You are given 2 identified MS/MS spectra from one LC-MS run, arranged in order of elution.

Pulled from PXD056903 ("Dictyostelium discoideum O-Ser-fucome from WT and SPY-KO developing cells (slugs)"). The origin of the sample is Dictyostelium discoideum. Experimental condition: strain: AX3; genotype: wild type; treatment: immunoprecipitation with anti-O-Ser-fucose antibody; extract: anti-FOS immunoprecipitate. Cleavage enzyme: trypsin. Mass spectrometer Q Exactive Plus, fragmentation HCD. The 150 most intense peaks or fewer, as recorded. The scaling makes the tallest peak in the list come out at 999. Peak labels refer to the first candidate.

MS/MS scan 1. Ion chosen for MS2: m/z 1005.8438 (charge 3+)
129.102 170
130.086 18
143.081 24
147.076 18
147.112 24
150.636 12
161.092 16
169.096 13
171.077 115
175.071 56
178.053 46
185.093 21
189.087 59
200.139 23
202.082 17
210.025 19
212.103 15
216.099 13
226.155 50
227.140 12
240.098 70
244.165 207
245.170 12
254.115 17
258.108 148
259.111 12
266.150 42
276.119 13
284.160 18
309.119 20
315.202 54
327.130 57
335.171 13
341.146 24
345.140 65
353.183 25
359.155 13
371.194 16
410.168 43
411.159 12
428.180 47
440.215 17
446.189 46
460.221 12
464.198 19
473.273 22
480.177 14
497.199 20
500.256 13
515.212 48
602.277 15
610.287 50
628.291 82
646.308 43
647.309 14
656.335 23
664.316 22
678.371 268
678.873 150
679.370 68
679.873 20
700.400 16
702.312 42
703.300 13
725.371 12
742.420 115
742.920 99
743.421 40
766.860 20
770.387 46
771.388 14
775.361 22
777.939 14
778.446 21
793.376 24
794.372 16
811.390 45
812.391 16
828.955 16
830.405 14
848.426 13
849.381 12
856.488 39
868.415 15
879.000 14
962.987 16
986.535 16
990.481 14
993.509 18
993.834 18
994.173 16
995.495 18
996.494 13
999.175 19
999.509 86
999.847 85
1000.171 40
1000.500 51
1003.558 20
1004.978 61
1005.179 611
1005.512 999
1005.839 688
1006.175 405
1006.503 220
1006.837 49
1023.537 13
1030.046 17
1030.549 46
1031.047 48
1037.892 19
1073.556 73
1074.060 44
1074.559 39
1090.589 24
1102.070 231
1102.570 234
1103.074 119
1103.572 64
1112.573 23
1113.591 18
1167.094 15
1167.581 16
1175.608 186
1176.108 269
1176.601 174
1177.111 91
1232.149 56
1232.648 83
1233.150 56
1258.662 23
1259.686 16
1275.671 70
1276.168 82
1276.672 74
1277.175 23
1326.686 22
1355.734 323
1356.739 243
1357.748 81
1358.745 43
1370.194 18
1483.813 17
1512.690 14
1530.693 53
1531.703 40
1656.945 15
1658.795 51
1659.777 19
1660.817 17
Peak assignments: 147.112 -> y1; 244.165 -> y2; 315.202 -> y3; 473.273 -> y5; 700.400 -> y7; 856.488 -> y9; 1003.558 -> y10; 1090.589 -> y11; 1355.734 -> y14; 678.371 -> y14++; 1483.813 -> y15; 742.420 -> y15++; 777.939 -> y16++; 986.535 -> y20++; 1030.046 -> y21++; 1073.556 -> y22++; 1102.070 -> y23++; 1175.608 -> y24++; 1232.149 -> y25++; 1275.671 -> y26++; 175.071 -> b2; 276.119 -> b3; 464.198 -> b5; 664.316 -> b7; 811.390 -> b8; 868.415 -> b9; 1530.693 -> b16; 1658.795 -> b17; 129.102 -> y1-H2O; 130.086 -> y1-NH3; 226.155 -> y2-H2O; 227.140 -> y2-NH3; 1167.094 -> y24-NH3++; 258.108 -> b3-H2O; 345.140 -> b4-H2O; 446.189 -> b5-H2O; 646.308 -> b7-H2O; 793.376 -> b8-H2O; 1512.690 -> b16-H2O; 147.076 -> a2; 999.175 -> precursor-H2O+++; 999.509 -> precursor-NH3+++; 1005.179 -> precursor+++; 143.081 -> internal AA; 161.092 -> internal ST-CO; 169.096 -> internal PA; 171.077 -> internal ST-H2O; 189.087 -> internal ST; 200.139 -> internal AK; 202.082 -> internal SN; 216.099 -> internal NT; 266.150 -> internal PPA; 353.183 -> internal PPAS; 460.221 -> internal PASFG; 245.170 -> y2 isotope; 259.111 -> b3-H2O isotope; 647.309 -> b7-H2O isotope; 678.873 -> y14++ isotope; 679.370 -> y14++ 2nd isotope; 679.873 -> y14++ 3rd isotope; 742.920 -> y15++ isotope; 743.421 -> y15++ 2nd isotope; 778.446 -> y16++ isotope; 794.372 -> b8-H2O isotope; 812.391 -> b8 isotope; 999.847 -> precursor-NH3+++ isotope; 1005.512 -> precursor+++ isotope; 1005.839 -> precursor+++ 2nd isotope; 1006.175 -> precursor+++ 3rd isotope; 1030.549 -> y21++ isotope; 1031.047 -> y21++ 2nd isotope; 1074.060 -> y22++ isotope; 1074.559 -> y22++ 2nd isotope; 1102.570 -> y23++ isotope; 1103.074 -> y23++ 2nd isotope; 1103.572 -> y23++ 3rd isotope; 1176.108 -> y24++ isotope; 1176.601 -> y24++ 2nd isotope; 1177.111 -> y24++ 3rd isotope; 1232.648 -> y25++ isotope; 1233.150 -> y25++ 2nd isotope; 1276.168 -> y26++ isotope; 1276.672 -> y26++ 2nd isotope; 1277.175 -> y26++ 3rd isotope; 1356.739 -> y14 isotope; 1357.748 -> y14 2nd isotope; 1358.745 -> y14 3rd isotope; 1531.703 -> b16 isotope
Top candidate: SSTSTSLFGSSNTTTAKPPASFGVNLSAAPK with an M+2 precursor
Conf.: 0.99
Modifications: none | Monoisotopic mass: 3012.5040 Da | Protein match: Nuclear pore complex protein DDB_G0274915 (DDB_G0274915, Q555D2) | Residues: 857-887 | Organism: Dictyostelium discoideum

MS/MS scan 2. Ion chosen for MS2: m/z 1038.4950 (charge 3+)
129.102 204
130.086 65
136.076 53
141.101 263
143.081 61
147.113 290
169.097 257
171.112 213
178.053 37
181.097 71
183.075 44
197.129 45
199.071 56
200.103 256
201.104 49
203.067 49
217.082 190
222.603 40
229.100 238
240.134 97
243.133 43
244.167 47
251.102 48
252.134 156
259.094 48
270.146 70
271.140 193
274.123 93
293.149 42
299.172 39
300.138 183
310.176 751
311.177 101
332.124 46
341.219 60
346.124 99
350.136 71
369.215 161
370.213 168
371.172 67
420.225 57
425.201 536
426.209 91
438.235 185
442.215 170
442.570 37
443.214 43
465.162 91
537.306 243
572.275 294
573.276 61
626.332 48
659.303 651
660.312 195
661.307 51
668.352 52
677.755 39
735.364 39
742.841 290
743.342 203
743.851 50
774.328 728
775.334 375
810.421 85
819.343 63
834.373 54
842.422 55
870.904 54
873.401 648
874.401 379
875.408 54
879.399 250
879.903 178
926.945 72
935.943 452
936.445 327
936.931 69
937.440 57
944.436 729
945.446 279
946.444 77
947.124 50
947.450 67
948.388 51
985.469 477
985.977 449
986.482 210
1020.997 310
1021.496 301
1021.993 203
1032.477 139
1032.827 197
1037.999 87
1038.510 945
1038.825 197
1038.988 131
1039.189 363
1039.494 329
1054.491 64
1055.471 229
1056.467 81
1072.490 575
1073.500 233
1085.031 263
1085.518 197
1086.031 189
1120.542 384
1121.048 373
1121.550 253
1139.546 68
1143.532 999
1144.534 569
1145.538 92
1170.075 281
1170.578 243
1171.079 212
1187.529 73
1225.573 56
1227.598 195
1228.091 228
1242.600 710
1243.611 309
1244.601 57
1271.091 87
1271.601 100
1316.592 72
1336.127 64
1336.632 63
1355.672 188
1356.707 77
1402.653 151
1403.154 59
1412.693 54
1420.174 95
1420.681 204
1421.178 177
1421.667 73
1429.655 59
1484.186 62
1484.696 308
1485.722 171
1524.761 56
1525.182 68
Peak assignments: 147.113 -> y1; 310.176 -> y2; 425.201 -> y3; 572.275 -> y4; 659.303 -> y5; 774.328 -> y6; 873.401 -> y7; 944.436 -> y8; 1072.490 -> y9; 1143.532 -> y10; 1242.600 -> y11; 1355.672 -> y12; 1336.127 -> y24++; 1420.174 -> y26++; 947.124 -> y26+++; 1485.722 -> y27++; 143.081 -> b2; 274.123 -> b3; 371.172 -> b4; 442.215 -> b5; 810.421 -> b9; 1412.693 -> b14; 879.399 -> b17++; 935.943 -> b18++; 985.469 -> b19++; 1020.997 -> b20++; 1085.031 -> b21++; 1120.542 -> b22++; 1170.075 -> b23++; 1227.598 -> b24++; 1271.091 -> b25++; 129.102 -> y1-H2O; 130.086 -> y1-NH3; 293.149 -> y2-NH3; 1054.491 -> y9-H2O; 1055.471 -> y9-NH3; 1225.573 -> y11-NH3; 926.945 -> b18-H2O++; 1032.477 -> precursor-NH3+++; 141.101 -> internal PA-CO; 169.097 -> internal PA; 171.112 -> internal AV; 199.071 -> internal ES-H2O; 200.103 -> internal AQ; 201.104 -> internal MP-CO; 203.067 -> internal DS; 217.082 -> internal ES; 229.100 -> internal MP; 243.133 -> internal EI; 252.134 -> internal APT-H2O; 259.094 -> internal EE; 270.146 -> internal APT; 271.140 -> internal AQA; 299.172 -> internal VAQ; 300.138 -> internal AMP; 332.124 -> internal DSF-H2O; 346.124 -> internal ESE; 350.136 -> internal DSF; 369.215 -> internal PTAV; 438.235 -> internal PAPTA; 465.162 -> internal DSFD; 537.306 -> internal PAPTAV; 136.076 -> imm(Y); 311.177 -> y2 isotope; 426.209 -> y3 isotope; 443.214 -> b5 isotope; 573.276 -> y4 isotope; 660.312 -> y5 isotope; 775.334 -> y6 isotope; 874.401 -> y7 isotope; 875.408 -> y7 2nd isotope; 879.903 -> b17++ isotope; 936.445 -> b18++ isotope; 945.446 -> y8 isotope; 946.444 -> y8 2nd isotope; 947.450 -> y8 3rd isotope; 985.977 -> b19++ isotope; 986.482 -> b19++ 2nd isotope; 1021.496 -> b20++ isotope; 1021.993 -> b20++ 2nd isotope; 1056.467 -> y9-NH3 isotope; 1073.500 -> y9 isotope; 1121.048 -> b22++ isotope; 1121.550 -> b22++ 2nd isotope; 1144.534 -> y10 isotope; 1145.538 -> y10 2nd isotope; 1170.578 -> b23++ isotope; 1171.079 -> b23++ 2nd isotope; 1228.091 -> b24++ isotope; 1243.611 -> y11 isotope; 1271.601 -> b25++ isotope; 1336.632 -> y24++ isotope; 1420.681 -> y26++ isotope; 1421.178 -> y26++ 2nd isotope
Top candidate: AAMPAPTAVKESEESEEIVAQAVDSFDYK with an M+1 precursor
Conf.: 0.99
Modifications: none | Monoisotopic mass: 3111.4594 Da | Protein match: Nascent polypeptide-associated complex subunit alpha (nacA, Q54U07) | Residues: 90-118 | Organism: Dictyostelium discoideum